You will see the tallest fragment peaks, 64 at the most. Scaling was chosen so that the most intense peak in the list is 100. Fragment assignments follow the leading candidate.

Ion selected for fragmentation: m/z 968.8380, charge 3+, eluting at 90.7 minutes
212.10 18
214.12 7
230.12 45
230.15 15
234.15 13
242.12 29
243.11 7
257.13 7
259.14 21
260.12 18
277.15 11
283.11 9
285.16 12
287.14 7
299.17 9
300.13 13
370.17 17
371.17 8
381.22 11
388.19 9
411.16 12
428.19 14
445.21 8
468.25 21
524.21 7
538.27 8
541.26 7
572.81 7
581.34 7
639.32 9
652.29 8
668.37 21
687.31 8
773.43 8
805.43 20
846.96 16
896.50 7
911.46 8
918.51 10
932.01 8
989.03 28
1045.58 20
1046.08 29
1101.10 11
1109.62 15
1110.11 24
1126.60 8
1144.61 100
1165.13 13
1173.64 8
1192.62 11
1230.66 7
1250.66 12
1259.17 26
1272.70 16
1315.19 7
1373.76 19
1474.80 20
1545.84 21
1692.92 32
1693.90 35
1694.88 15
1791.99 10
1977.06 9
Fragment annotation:
* 212.10 = internal TQ-H2O
* 230.12 = internal TQ
* 230.15 = internal TK
* 234.15 = y2
* 242.12 = b3-H2O
* 243.11 = internal NQ
* 257.13 = internal QQ
* 260.12 = b3
* 285.16 = internal NAV
* 287.14 = internal TQG
* 299.17 = internal INA
* 300.13 = internal QGN
* 370.17 = b4-H2O
* 371.17 = internal NQQ
* 381.22 = y3
* 388.19 = b4
* 428.19 = b5-NH3
* 445.21 = b5
* 468.25 = y4
* 572.81 = y10 2+
* 581.34 = y5
* 668.37 = y6
* 687.31 = b7
* 773.43 = y14 2+
* 805.43 = y7
* 846.96 = y15 2+
* 896.50 = y16 2+
* 918.51 = y8
* 932.01 = y17 2+
* 989.03 = y18 2+
* 1045.58 = y19 2+
* 1046.08 = y19 2+ isotope
* 1101.10 = y20-NH3 2+
* 1109.62 = y20 2+
* 1126.60 = y10-H2O
* 1144.61 = y10
* 1165.13 = y21-NH3 2+
* 1173.64 = y21 2+
* 1230.66 = y22 2+
* 1250.66 = y23-NH3 2+
* 1259.17 = y23 2+
* 1272.70 = y11
* 1373.76 = y12
* 1474.80 = y13
* 1545.84 = y14
* 1692.92 = y15
* 1791.99 = y16
* 1977.06 = y18
Possible sequences:
1. SATQGNQQINAVFATTKPEIHSLSFSK, secure, 99%
Mods: none | Calculated mass: 2903.4777 Da | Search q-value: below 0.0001 | Neutral mass: 2903.492 Da

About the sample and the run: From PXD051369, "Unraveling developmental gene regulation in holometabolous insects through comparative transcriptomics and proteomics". The analysed material came from Bombyx mori. Developmental time course of the silkworm Bombyx mori covering egg, larval, pupal and adult stages, profiled by paired proteomics and 3' RNA-seq from the same whole-animal samples. Five pooled replicates per timepoint were measured by label-free single-shot proteomics to characterise stage-specific protein dynamics and compare them with transcripts and with Drosophila melanogaster. Conditions of this sample: material: whole animal; time: egg, freshly laid (white); stage: egg. The digestion used trypsin. For these measurements the instrument was Orbitrap Exploris 480 and fragmentation was done by HCD.